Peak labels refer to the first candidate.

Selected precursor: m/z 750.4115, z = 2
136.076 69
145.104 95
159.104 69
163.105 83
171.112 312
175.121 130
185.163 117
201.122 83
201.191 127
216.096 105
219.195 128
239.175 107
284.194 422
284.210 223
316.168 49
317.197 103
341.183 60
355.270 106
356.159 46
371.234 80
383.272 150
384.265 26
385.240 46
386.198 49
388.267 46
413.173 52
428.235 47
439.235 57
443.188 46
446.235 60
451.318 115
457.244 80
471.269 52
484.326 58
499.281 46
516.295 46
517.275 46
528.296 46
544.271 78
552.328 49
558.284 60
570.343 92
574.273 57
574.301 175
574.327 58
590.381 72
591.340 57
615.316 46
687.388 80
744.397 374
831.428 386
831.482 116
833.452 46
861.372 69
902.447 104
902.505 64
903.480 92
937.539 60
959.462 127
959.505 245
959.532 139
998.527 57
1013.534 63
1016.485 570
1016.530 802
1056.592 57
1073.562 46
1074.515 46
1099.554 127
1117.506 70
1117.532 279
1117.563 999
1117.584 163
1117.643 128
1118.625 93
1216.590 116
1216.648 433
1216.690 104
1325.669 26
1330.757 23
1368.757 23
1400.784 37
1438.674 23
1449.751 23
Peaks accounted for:
171.112 b_2
175.121 y_1
284.194 b_3
317.197 y_3
371.234 internal IVTG
383.272 b_4
428.235 y_4-H2O
446.235 y_4
484.326 b_5
517.275 y_5
574.301 y_6
687.388 y_7
744.397 y_8
831.428 y_9
959.505 y_11
998.527 y_12-H2O
1016.530 y_12
1099.554 y_13-H2O
1117.563 y_13
1216.648 y_14
1400.784 y_16
Plausible peptides:
- VAIVTGGASGIGAEAAR	very strong, 99%
Elemental formula: C63H110N20O22; Theoretical neutral mass: 1498.8104 Da; Error: -1.3 ppm; Intensity explained: 49%; Backbone bonds with an ion: 14 of 16; Residues the ladder does not order: G7-A8

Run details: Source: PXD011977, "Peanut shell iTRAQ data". Organism of origin: Arachis hypogaea. Sample conditions: run type: fraction series; material: shell; extract: high-pH reversed-phase peptide fraction; itraq channels: mixed treatment conditions. Digestion protease: trypsin. Instrument for these spectra: TripleTOF 5600.